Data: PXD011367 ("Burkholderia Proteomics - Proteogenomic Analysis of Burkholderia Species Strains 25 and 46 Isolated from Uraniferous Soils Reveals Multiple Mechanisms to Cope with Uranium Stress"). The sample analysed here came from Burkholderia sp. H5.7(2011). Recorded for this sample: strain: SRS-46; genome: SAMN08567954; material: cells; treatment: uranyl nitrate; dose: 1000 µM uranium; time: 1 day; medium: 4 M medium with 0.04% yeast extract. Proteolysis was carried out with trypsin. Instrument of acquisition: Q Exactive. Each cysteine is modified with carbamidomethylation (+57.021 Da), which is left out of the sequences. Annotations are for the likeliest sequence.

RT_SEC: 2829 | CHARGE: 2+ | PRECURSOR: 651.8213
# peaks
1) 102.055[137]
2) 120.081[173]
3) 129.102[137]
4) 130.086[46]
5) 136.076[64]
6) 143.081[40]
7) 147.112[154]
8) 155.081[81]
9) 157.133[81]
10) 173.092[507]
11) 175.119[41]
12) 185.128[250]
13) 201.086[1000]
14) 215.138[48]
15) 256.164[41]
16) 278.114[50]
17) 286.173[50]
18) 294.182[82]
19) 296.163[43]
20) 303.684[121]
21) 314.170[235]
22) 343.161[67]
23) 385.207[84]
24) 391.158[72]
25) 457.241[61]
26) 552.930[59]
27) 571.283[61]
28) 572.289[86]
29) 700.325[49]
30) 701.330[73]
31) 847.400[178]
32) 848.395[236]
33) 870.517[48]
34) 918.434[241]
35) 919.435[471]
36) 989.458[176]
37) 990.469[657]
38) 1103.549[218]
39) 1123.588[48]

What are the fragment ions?
102.055: immonium E, 120.081: immonium F, 129.102: y1-H2O, 130.086: y1-NH3, 136.076: immonium Y, 143.081: int. AA, 147.112: y1, 157.133: int. IA-CO, 173.092: a2, 185.128: int. IA, 201.086: b2, 256.164: int. IAA, 278.114: int. NY, 286.173: a3, 294.182: y2, 296.163: b3-H2O, 314.170: b3, 385.207: b4, 391.158: int. FEN, 457.241: y3, 571.283: y4, 700.325: y5, 847.400: y6, 918.434: y7, 989.458: y8

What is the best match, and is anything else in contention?
AEIAAFENYFK 99%